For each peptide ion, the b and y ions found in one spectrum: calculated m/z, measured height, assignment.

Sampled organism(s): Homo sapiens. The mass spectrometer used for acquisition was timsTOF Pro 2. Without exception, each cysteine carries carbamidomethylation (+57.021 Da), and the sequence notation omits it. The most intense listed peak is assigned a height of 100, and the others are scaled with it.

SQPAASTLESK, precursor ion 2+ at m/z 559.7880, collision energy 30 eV
216.098 58 b2
313.151 51 b3
542.257 52 b6
577.319 18 y5
664.351 56 y6
735.388 56 y7
806.425 30 y8
903.478 100 y9

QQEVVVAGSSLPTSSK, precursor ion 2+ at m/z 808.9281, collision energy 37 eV
321.177 63 y3
386.167 84 b3
485.235 49 b4
519.277 60 y5
584.304 49 b5
632.361 42 y6
683.372 28 b6
719.393 26 y7
754.409 28 b7
806.425 49 y8
811.431 40 b8
863.447 100 y9
898.463 36 b9
934.484 45 y10
985.495 52 b10
1033.552 78 y11
1098.579 43 b11
1132.621 75 y12
1360.732 42 y14

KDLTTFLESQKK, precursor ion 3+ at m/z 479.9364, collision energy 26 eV
410.234 47 b7++
440.250 69 y7++
490.298 40 y4
541.298 36 y9++
559.309 35 b5
619.341 87 y5
655.354 63 y11++
706.377 86 b6
732.425 100 y6
879.493 36 y7
980.541 41 y8

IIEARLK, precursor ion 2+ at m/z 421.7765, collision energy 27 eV
227.175 1 b2
260.197 3 y2
416.298 4 y3
427.255 5 b4
487.335 24 y4
583.356 6 b5
616.378 100 y5
696.440 3 b6
729.462 53 y6

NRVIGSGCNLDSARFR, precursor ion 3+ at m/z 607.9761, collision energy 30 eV
271.151 97 b2
318.682 83 y5++
376.196 86 y6++
479.730 85 b9++
483.304 43 b4
536.272 54 b10++
598.285 100 y10++
636.358 44 y5
670.312 60 y12++
684.379 26 b7
726.854 60 y13++
750.870 73 b14++
751.385 61 y6
776.388 67 y14++
824.405 59 b15++
844.409 34 b8
864.469 31 y7
958.452 25 b9
1071.536 32 b10
1186.563 44 b11
1282.596 6 y11

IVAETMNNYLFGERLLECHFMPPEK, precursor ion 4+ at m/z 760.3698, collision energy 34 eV
213.160 28 b2
284.197 12 b3
373.208 96 y3
413.239 43 b4
470.261 65 y4
514.287 43 b5
523.233 53 y8++
587.755 78 y9++
601.301 35 y5
748.370 30 y6
759.371 49 b7
843.411 90 y13++
871.921 58 y14++
876.443 69 b15++
885.429 27 y7
945.456 79 y15++
997.506 33 b17++
1001.997 100 y16++
1036.477 24 b9
1045.459 17 y8
1083.529 42 y17++
1140.551 50 y18++
1146.051 39 b19++
1197.572 71 y19++
1263.092 46 y20++
1313.616 42 y21++

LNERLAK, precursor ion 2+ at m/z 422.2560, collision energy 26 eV
218.150 14 y2
487.335 26 y4
513.278 39 b4
616.378 30 y5
626.362 29 b5
697.399 20 b6
730.421 100 y6

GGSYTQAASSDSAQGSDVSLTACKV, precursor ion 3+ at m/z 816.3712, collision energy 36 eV
246.181 58 y2
406.212 33 y3
466.193 55 b5
477.249 41 y4
568.784 94 y11++
578.297 87 y5
594.252 48 b6
632.814 69 y12++
665.289 67 b7
691.381 40 y6
736.326 78 b8
778.413 74 y7
812.878 100 y16++
823.358 60 b9
856.394 53 y17++
877.481 38 y8
891.912 27 y18++
910.390 42 b10
927.431 33 y19++
991.460 61 y20++
992.508 73 y9
1025.417 46 b11
1041.984 38 y21++
1079.540 11 y10
1112.449 31 b12
1123.516 33 y22++
1136.562 33 y11
1165.514 11 b24++
1183.486 47 b13
1195.542 29 y24++
1264.620 35 y12
1311.545 43 b14
1455.598 16 b16

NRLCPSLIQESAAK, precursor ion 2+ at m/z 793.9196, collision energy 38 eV
376.219 100 y4
505.262 78 y5
544.266 40 b4
633.320 70 y6
841.435 61 b7
954.519 54 b8
1043.573 35 y10
1082.578 54 b9
1211.620 54 b10
1369.689 65 b12

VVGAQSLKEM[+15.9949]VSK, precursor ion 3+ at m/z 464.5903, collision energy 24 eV
333.213 28 y3
480.249 21 y4
597.313 100 y11++
609.291 32 y5
646.848 35 y12++
737.386 28 y6
850.470 31 y7
937.502 22 y8
1065.561 18 y9

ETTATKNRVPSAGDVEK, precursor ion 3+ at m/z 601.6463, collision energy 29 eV
375.224 56 y3
403.182 57 b4
501.272 100 b9++
618.309 78 y6
628.833 95 b12++
700.878 80 y13++
714.857 64 b14++
736.397 88 y14++
786.921 43 y15++
802.394 47 y8
837.444 62 y16++
902.469 8 b8